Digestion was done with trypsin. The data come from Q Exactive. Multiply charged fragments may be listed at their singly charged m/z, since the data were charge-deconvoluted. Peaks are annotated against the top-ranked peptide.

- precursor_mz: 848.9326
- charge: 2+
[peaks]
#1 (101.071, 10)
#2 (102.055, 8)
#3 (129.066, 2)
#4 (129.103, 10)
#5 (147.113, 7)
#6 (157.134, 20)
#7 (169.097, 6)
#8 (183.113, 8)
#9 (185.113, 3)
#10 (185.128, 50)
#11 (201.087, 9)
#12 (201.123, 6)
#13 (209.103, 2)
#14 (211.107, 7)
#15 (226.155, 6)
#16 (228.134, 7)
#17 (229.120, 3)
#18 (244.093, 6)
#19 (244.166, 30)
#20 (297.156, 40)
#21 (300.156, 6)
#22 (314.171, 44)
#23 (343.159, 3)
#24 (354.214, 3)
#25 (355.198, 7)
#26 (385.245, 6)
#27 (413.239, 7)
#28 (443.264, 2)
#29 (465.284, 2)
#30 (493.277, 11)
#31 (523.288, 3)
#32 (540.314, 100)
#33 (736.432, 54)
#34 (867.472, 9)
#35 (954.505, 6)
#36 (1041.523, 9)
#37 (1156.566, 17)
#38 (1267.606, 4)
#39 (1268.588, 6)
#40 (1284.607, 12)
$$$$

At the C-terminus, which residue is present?
K = lysine.

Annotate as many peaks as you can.
y1	147.11
y2	244.17
y4	443.26
y5	540.31
y7	736.43
y8	867.47
y9	954.51
y11	1156.57
b2	185.13
b3	314.17
b4	413.24
y1-H2O	129.10
y2-H2O	226.16
y3-H2O	354.21
y3-NH3	355.20
y12-NH3	1267.61
b5-H2O	523.29
a2	157.13
a4	385.25
PA internal	169.10
AE internal	201.09
EV-CO internal	201.12
EV-H2O internal	211.11
VQ internal	228.13
EV internal	229.12
QD internal	244.09
PAQ internal	297.16
AEV internal	300.16
VQD internal	343.16
PVPAQ internal	493.28
imm(Q)	101.07
imm(E)	102.06

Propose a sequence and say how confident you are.
1) LAEVQDSSMPVPAQPK | confident